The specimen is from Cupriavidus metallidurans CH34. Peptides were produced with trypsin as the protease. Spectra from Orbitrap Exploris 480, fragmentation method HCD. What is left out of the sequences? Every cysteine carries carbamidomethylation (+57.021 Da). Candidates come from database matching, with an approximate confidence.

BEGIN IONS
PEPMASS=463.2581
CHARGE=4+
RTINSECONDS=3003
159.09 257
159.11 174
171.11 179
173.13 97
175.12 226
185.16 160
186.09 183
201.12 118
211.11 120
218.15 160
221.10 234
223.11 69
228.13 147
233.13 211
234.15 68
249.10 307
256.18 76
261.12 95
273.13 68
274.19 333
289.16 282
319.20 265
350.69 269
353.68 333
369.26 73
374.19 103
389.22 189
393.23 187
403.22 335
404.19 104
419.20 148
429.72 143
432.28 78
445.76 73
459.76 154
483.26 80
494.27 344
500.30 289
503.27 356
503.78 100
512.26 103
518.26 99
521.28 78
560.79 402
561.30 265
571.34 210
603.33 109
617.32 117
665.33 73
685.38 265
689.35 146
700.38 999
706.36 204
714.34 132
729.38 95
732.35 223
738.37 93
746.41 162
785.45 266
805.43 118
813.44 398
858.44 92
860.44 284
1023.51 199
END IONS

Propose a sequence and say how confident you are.
VRHPSEVLSVGQEITAK
Certainty: confident
Not ruled out: none found

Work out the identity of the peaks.
201.12 = y2-NH3, 218.15 = y2, 256.18 = b2, 289.16 = b5(2+), 319.20 = y3, 353.68 = b6(2+), 393.23 = b3, 403.22 = b7(2+), 432.28 = y4, 459.76 = b8(2+), 494.27 = b9-H2O(2+), 689.35 = b6-NH3, 706.36 = b6, 729.38 = y7-NH3, 746.41 = y7, 805.43 = b7
Probable co-eluting peptide: LGVPYKDEEIAR (3+, m/z 463.92): 171.11 = b2, 175.12 = y1, 617.32 = y5, 732.35 = y6, 860.44 = y7, 1023.51 = y8